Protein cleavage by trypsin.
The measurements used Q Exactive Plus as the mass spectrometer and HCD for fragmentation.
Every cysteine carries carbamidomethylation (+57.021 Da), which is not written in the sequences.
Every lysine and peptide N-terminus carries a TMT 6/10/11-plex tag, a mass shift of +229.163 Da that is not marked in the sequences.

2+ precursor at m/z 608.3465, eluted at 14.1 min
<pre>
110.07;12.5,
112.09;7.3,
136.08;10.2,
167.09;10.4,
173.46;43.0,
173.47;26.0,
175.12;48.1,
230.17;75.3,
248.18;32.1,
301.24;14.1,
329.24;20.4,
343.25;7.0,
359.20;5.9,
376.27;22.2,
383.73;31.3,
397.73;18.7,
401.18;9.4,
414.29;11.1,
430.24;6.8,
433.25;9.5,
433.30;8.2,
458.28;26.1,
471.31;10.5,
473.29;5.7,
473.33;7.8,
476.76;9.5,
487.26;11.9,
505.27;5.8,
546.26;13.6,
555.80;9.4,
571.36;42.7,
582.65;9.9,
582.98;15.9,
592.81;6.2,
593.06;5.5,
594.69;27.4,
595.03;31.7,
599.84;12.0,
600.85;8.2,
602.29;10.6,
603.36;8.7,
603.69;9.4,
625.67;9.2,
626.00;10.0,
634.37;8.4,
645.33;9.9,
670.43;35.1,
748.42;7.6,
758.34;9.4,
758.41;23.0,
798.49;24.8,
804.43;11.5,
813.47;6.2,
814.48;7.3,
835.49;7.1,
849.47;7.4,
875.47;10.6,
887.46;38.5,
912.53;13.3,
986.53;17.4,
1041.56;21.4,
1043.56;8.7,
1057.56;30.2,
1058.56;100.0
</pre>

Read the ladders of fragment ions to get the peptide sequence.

Precursor m/z = 608.3465, charge = 2+, neutral mass = 1214.678 Da.

y series, read from the C-terminus, starting from water plus a proton (19.018):
y1 175.12: +156.10 = R
y(n) 546.26: +371.14 = an open gap
y(n) 645.33: +99.07 = V
y(n) 758.41: +113.08 = L/I
y(n) 887.46: +129.05 = E
The last y ion falls 328.23 short of MH+, which corresponds to V with the terminal +229.16

b ions in order from the N-terminus, measured from a proton (1.007):
b1 329.24: +328.23 = V with the terminal +229.16
b2 458.28: +129.04 = E
b3 571.36: +113.08 = L/I
b4 670.43: +99.07 = V
b5 798.49: +128.06 = Q
b6 912.53: +114.04 = N
The gap from the last b ion to the whole peptide (MH+, less water) is 285.15, which corresponds to a gap that could be E + R, or V + W

Joining the ladders at b 912.53 and y 175.12: 129.04 = E

The peptide assignment is VEIVQNER, for which the calculated mass is 1214.682 Da. Telling L from I takes more than these masses.

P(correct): 0.99
Fragment assignments:
immonium R-NH3: 112.09
y1: 175.12
cleaved tag: 230.17
a1: 301.24
b1: 329.24
y3-NH3: 401.18
b2: 458.28
y4: 546.26
b3: 571.36
parent-NH3^2: 599.84
y5: 645.33
b4: 670.43
y6: 758.41
b5: 798.49
y7: 887.46
b6: 912.53